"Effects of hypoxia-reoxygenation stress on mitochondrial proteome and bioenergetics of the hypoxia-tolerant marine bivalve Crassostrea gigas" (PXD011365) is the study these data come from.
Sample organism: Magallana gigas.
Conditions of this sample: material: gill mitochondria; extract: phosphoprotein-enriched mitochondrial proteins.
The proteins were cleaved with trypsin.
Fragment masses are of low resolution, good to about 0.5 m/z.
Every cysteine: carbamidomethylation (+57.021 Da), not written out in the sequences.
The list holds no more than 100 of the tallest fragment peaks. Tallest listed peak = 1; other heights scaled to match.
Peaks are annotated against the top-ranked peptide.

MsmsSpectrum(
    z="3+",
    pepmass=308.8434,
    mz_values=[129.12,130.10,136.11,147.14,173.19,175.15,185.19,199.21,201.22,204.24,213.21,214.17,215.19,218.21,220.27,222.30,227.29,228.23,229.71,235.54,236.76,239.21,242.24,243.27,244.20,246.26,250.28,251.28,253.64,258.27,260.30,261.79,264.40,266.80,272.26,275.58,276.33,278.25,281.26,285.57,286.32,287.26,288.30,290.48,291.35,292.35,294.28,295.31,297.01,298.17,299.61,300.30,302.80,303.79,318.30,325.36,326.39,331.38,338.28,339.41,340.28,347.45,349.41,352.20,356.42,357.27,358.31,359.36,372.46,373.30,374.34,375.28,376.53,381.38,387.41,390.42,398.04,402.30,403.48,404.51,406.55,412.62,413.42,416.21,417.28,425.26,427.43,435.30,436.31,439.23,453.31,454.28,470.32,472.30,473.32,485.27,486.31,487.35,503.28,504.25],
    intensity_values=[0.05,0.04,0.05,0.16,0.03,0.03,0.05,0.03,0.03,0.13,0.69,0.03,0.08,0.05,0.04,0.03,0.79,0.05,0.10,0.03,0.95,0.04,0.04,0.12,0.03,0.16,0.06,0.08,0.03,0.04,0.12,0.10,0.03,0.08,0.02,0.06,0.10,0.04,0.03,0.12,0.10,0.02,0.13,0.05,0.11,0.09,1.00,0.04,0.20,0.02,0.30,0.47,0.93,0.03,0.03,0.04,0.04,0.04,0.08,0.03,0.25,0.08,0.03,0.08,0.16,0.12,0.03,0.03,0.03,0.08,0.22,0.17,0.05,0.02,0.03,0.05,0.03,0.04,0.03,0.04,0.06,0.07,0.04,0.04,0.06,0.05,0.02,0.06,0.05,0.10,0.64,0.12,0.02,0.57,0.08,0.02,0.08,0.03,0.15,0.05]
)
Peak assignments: 147.14 = y1; 246.26 = y2; 375.28 = y3; 472.30 = y4; 236.76 = y4^2; 239.21 = b2; 453.31 = b4; 227.29 = b4^2; 340.28 = b6^2; 302.80 = p-18^3; 454.28 = b4 isotope; 473.32 = y4 isotope
Candidate: THITPEVK, probability 99%
Modifications: none | Formula: C41H69N11O13 | Calculated monoisotopic mass: 923.5076 Da | Error: +0.8 ppm | Explained intensity: 39% | Cleavages seen: 5 of 7 | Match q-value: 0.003 | Stretches of unproven order: T1-H2, I3-T4